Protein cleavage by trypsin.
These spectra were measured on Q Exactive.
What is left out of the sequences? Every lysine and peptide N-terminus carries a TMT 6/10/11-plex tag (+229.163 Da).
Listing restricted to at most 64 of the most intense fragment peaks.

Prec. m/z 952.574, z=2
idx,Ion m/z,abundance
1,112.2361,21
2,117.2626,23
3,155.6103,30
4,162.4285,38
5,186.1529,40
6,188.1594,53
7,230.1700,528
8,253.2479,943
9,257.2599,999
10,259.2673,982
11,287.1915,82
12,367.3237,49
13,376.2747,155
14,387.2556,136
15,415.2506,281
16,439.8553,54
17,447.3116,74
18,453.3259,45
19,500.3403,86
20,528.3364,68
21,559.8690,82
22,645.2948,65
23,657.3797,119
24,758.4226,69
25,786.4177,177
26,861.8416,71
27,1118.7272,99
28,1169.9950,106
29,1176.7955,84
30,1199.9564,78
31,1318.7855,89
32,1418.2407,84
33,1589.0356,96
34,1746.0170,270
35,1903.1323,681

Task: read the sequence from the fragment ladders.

Precursor record: m/z 952.574 | charge 2+ | neutral mass 1903.133 Da.

The y series goes from the C-terminus, and its starting value is water plus a proton (19.018):
y1 376.2747: +357.2569 = K(+229.16)
y2 447.3116: +71.0369 = A
y? 1118.7272: +671.4156 = residues not identified by this step
Delta (MH+ - last y): 785.41 = residues not identified by this step

Reading from the N-terminal end, the b series starts at a proton (1.007):
b1 287.1915: +286.1842 = G with the terminal +229.16
b2 415.2506: +128.0591 = Q
b3 528.3364: +113.0858 = L/I
b4 657.3797: +129.0433 = E
b5 786.4177: +129.0380 = E

What the steps support is GQLEE{671.4156}AK; they leave the rest open. L stands for leucine or isoleucine, which have the same mass.

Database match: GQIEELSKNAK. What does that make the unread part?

Gap 671.4156 -> LSK[+229.1629]N (671.417)
Total: 1903.135 Da calculated, 1903.133 Da from the precursor.

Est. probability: 99%
Peak identities: 230.1700 = tag ion, 287.1915 = b1+, 376.2747 = y1+, 387.2556 = a2+, 415.2506 = b2+, 447.3116 = y2+, 500.3403 = a3+, 528.3364 = b3+, 559.8690 = y6++, 657.3797 = b4+, 758.4226 = a5+, 786.4177 = b5+, 1118.7272 = y6+